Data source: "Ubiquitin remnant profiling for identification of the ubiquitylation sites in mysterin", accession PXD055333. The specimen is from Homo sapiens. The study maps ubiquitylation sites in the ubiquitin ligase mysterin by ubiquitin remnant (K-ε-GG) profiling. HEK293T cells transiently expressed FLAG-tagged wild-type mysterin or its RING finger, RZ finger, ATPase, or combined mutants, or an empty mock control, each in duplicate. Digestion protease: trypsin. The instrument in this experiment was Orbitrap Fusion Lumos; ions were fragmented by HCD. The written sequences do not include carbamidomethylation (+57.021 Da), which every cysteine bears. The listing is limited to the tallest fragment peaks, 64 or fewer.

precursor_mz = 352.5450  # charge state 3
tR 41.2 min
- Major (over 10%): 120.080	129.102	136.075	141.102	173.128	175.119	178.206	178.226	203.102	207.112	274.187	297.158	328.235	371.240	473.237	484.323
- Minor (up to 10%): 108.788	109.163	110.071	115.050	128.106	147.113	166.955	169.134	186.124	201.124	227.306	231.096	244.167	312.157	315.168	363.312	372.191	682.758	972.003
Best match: VTEK[GG]IPVR
Confidence in the match: 98%
Modified residues: a diglycine remnant of ubiquitin on K4
Chemical formula: C46H82N14O14
Monoisotopic mass: 1054.6135 Da
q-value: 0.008
Protein match: Heterogeneous nuclear ribonucleoprotein U (HNRNPU, Q00839)
Species: Homo sapiens
Neutral mass: 1054.613 Da
Annotation: {"371.24": "y3", "175.12": "y1", "173.13": "a2", "203.10": "int TE-CO", "274.19": "y2", "473.24": "int TEK[GG]", "484.32": "y4", "186.12": "y3++", "231.10": "int TE", "201.12": "b2", "312.16": "b3-H2O"}